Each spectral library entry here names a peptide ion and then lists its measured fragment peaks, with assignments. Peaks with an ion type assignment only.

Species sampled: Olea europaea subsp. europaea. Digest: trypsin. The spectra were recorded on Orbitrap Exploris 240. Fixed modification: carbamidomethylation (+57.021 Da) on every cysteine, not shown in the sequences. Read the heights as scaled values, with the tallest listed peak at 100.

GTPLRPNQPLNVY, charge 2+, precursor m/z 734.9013
(131.081,26) a2
(136.076,100) immonium Y
(159.076,29) b2
(182.081,23) y1
(238.119,16) b3-H2O
(281.150,24) y2
(325.186,65) internal-PLN
(340.161,21) internal-PNQ
(367.245,15) internal-PLR
(424.258,24) internal-PLNV
(481.262,18) b9++
(481.765,20) b9++ iso1
(525.314,34) b5
(605.329,15) y5
(706.395,56) y12++
(836.477,43) a8
(864.468,94) b8
(1074.609,26) b10
(1075.615,34) b10 iso1
(1188.651,40) b11
(1189.649,54) b11 iso1
Estimated confidence: firm

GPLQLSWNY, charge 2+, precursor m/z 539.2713
(127.087,25) a2
(136.076,100) immonium Y
(155.082,47) b2
(159.091,81) immonium W
(182.081,51) y1
(183.149,10) internal-PL-CO
(211.143,6) internal-PL
(240.171,11) a3
(242.150,15) internal-LQ
(246.124,18) internal-SW-CO
(250.157,11) b3-H2O
(268.166,22) b3
(274.120,29) internal-SW
(279.097,19) y2-NH3
(296.124,14) y2
(339.203,24) internal-PLQ
(379.198,7) b4-NH3
(396.223,19) b4
(481.314,9) a5
(509.313,11) b5
(578.335,7) b6-H2O
(596.339,8) b6
Estimated confidence: firm

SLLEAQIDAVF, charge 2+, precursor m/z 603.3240
(120.081,100) immonium F
(143.118,6) internal-AV-CO
(166.086,80) y1
(171.113,3) internal-AV
(173.128,35) a2
(187.071,6) internal-DA
(200.102,8) internal-AQ
(201.123,29) b2
(215.138,4) internal-LE-CO
(229.118,11) internal-ID
(243.134,9) internal-LE
(265.156,10) y2
(296.199,3) b3-H2O
(300.157,8) internal-IDA
(311.136,8) internal-EAQ-H2O
(314.169,5) internal-LEA
(314.208,8) b3
(329.147,6) internal-EAQ
(357.177,7) internal-QID
(425.239,5) b4-H2O
(428.213,9) internal-AQID
(443.252,11) b4
(496.276,6) b5-H2O
(514.287,13) b5
(624.336,6) b6-H2O
(642.345,14) b6
(755.429,7) b7
(870.456,8) b8
Estimated confidence: firm